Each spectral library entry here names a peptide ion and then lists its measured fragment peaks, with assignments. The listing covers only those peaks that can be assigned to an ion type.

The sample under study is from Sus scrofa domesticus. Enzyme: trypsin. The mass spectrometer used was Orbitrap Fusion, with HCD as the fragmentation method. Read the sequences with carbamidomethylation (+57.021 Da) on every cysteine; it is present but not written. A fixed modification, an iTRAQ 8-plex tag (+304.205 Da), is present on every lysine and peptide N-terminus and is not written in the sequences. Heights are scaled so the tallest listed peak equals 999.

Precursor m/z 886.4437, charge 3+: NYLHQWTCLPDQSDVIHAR
110.071	545	imm(H)
133.043	78	imm(C(cam))
159.093	98	imm(W)
175.119	176	y(1)+
246.155	96	y(2)+
266.125	136	internal HQ
366.188	126	y(3)-NH3+
383.216	166	y(3)+
416.732	353	b(4)++
419.249	299	b(1)+
480.762	905	b(5)++
496.297	114	y(4)+
543.203	197	internal PDQSD
554.320	202	a(2)+
573.802	165	b(6)++
582.314	455	b(2)+
595.368	380	y(5)+
615.320	225	b(7)-H2O++
624.330	160	b(7)++
667.406	140	a(3)+
695.400	688	b(3)+
710.402	90	y(6)+
797.430	177	y(7)+
804.465	144	a(4)+
832.459	390	b(4)+
908.463	163	y(8)-NH3+
925.486	352	y(8)+
960.518	217	b(5)+
1040.510	147	y(9)+
1137.565	999	y(10)+
1250.648	118	y(11)+
1410.687	100	y(12)+
1511.742	95	y(13)+
ID confidence: 0.99

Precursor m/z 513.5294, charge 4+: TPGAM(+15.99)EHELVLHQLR
110.072	999	imm(H)
175.119	962	y(1)+
226.119	209	internal PGA
277.164	354	y(4)++
288.204	271	y(2)+
406.256	772	b(1)+
416.262	693	y(3)+
532.336	737	a(3)+
553.316	879	y(4)+
560.330	226	b(3)+
572.836	200	y(9)++
587.275	328	b(8)++
626.341	194	b(14)+++
666.406	826	y(5)+
765.474	561	y(6)+
878.559	624	y(7)+
1007.597	471	y(8)+
ID confidence: 0.99

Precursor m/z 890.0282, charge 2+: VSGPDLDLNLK
376.283	162	a(1)+
404.276	999	b(1)+
451.314	794	y(1)+
473.298	111	b(2)-H2O+
491.311	250	b(2)+
548.331	160	b(3)+
564.400	184	y(2)+
678.449	140	y(3)+
760.412	316	b(5)+
791.536	184	y(4)+
988.523	346	b(7)+
1101.599	89	b(8)+
1215.651	197	b(9)+
1375.767	131	y(10)+
ID confidence: 0.99